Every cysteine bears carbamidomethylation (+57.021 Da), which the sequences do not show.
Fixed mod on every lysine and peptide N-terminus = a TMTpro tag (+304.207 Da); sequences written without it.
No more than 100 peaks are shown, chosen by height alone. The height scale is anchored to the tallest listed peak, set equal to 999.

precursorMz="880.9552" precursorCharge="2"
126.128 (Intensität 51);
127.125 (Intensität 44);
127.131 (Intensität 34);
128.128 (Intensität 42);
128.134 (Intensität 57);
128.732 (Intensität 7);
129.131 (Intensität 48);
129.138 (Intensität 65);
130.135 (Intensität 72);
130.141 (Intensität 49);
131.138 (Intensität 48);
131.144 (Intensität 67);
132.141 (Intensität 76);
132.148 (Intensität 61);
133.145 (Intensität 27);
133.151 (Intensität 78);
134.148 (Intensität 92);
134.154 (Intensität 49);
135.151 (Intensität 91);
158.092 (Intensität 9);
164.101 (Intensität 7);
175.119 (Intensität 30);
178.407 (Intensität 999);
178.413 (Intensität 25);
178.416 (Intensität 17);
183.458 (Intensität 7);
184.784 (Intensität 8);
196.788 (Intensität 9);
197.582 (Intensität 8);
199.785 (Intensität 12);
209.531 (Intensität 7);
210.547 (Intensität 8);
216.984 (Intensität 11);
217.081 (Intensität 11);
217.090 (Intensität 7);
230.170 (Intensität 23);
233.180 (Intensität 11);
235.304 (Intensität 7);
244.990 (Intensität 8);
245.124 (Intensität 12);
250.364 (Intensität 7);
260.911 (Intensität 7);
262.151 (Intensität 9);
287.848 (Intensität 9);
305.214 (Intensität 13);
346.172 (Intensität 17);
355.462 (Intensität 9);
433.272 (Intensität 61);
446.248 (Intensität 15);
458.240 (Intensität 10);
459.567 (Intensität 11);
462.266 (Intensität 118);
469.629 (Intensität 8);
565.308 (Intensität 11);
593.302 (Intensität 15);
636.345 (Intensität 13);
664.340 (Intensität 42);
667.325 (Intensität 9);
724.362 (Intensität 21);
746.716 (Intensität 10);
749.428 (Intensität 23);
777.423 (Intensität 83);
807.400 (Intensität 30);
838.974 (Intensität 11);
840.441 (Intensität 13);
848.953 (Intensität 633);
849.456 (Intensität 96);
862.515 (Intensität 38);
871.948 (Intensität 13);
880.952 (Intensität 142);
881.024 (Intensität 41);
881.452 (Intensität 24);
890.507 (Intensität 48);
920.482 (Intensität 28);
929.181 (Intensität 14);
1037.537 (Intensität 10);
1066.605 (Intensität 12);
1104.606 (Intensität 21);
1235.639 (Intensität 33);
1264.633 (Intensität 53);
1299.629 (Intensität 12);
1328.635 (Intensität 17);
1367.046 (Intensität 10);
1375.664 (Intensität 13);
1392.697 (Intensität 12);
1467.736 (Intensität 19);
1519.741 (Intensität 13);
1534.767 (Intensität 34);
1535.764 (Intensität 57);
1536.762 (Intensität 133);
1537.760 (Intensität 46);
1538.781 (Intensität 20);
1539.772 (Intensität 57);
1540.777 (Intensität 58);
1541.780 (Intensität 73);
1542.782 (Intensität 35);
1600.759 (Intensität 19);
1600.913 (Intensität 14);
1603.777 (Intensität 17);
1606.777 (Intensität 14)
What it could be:
- QCAIIM[Oxidation]FDVTSR - almost certain, 99%
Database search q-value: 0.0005; Source protein: GTP-binding nuclear protein Ran (RAN, P62826); Residues: 84-95; Cleavage: one end was not made by the enzyme; Order not shown by the fragments: F7-D8, V9-T10
Assignments: 126.128 tag reporter, 127.125 tag reporter, 127.131 tag reporter, 128.128 tag reporter, 128.134 tag reporter, 129.131 tag reporter, 129.138 tag reporter, 130.135 tag reporter, 130.141 tag reporter, 131.138 tag reporter, 131.144 tag reporter, 132.141 tag reporter, 132.148 tag reporter, 133.145 tag reporter, 133.151 tag reporter, 134.148 tag reporter, 134.154 tag reporter, 135.151 tag reporter, 158.092 y1-NH3+, 175.119 y1+, 245.124 y2-NH3+, 262.151 y2+, 305.214 cleaved tag, 346.172 y3-NH3+, 433.272 b1+, 462.266 y4+, 565.308 a2+, 593.302 b2+, 636.345 a3+, 664.340 b3+, 724.362 y6+, 749.428 a4+, 777.423 b4+, 807.400 y7-CH4SO+, 848.953 prec-CH4SO++, 849.456 prec-CH4SO++ 13C, 862.515 a5+, 871.948 prec-H2O++, 880.952 prec++, 881.452 prec++ 13C, 890.507 b5+, 920.482 y8-CH4SO+, 1037.537 b6+, 1104.606 y10-CH4SO+, 1235.639 b8-CH4SO+, 1264.633 y11-CH4SO+, 1299.629 b8+, 1328.635 y11+

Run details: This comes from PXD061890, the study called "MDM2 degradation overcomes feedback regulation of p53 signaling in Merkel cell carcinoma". The sample analysed here came from Homo sapiens. The enzyme used for digestion was trypsin. Which instrument and fragmentation? Orbitrap Fusion Lumos and HCD.